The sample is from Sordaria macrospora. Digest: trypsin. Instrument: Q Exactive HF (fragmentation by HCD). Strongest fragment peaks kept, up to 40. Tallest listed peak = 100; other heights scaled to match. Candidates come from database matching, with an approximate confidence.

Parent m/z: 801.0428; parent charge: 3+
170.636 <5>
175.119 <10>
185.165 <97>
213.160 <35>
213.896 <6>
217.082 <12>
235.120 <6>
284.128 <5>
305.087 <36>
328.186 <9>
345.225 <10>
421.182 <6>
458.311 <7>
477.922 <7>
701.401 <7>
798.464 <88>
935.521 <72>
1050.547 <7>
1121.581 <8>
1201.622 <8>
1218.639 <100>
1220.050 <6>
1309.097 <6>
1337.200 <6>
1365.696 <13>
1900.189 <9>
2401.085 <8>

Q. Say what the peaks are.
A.
- y1, 175.12
- a2, 185.17
- b2, 213.16
- internal-DT, 217.08
- internal-HP, 235.12
- b3, 328.19
- y3, 345.23
- internal-PADH, 421.18
- y4, 458.31
- y7, 798.46
- y8, 935.52
- y9, 1050.55
- y10, 1121.58
- y11-NH3, 1201.62
- y11, 1218.64
- y12, 1365.70

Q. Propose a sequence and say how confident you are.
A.
  VLDTGGSDMC(cam)FPADHPGWLGLR (confident)

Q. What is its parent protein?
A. Pyruvate decarboxylase (SMACR_04539, A0A8S8ZR47), residues 269 to 290.

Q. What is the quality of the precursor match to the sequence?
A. By calculation the m/z is 801.0403, which means an error of +3.1 ppm.

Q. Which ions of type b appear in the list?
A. b2 and b3.

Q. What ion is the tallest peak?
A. That's y11 at m/z 1218.639, in other words the last 11 residues (PADHPGWLGLR), charge 1+.